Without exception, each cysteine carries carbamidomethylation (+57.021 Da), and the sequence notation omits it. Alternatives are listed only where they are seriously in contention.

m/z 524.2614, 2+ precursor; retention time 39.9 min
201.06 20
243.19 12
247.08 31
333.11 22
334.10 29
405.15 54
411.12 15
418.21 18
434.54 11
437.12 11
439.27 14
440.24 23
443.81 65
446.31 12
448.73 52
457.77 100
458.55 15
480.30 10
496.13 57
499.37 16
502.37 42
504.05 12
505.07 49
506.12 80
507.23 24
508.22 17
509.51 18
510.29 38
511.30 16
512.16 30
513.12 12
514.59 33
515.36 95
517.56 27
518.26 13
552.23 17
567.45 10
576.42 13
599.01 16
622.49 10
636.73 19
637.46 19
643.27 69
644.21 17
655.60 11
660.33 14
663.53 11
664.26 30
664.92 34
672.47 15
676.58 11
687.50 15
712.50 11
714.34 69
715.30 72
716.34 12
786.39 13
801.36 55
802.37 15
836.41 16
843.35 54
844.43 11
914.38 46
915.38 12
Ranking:
* GFKYFASLD (prob. 0.99)
Elemental formula: C51H70N10O14 | Monoisotopic mass: 1046.5073 Da | Precursor mass error: +0.9 ppm | Matched intensity: 46% | Bonds covered: 7 of 8 | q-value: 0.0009 | Precursor neutral mass: 1046.508 Da | Cleavage: one end was not made by the enzyme | Order taken from the database: G1-F2
Interpreted peaks:
| m/z | ion |
|---|---|
| 247.08 | y2 |
| 334.10 | y3 |
| 405.15 | y4 |
| 552.23 | y5 |
| 715.30 | y6 |
| 843.35 | y7 |
| 333.11 | b3 |
| 496.13 | b4 |
| 643.27 | b5 |
| 714.34 | b6 |
| 801.36 | b7 |
| 914.38 | b8 |
| 457.77 | b8(2+) |
| 515.36 | precursor-H2O(2+) |
| 644.21 | b5 iso1 |
| 716.34 | y6 iso1 |
| 802.37 | b7 iso1 |
| 844.43 | y7 iso1 |
| 915.38 | b8 iso1 |

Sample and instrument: The sample: run type: standard; material: synthetic tryptic peptide pool. MS instrument: Orbitrap Fusion ETD | fragmentation: CID. Fragment m/z values are accurate only to about 0.5. Source: synthetic peptides.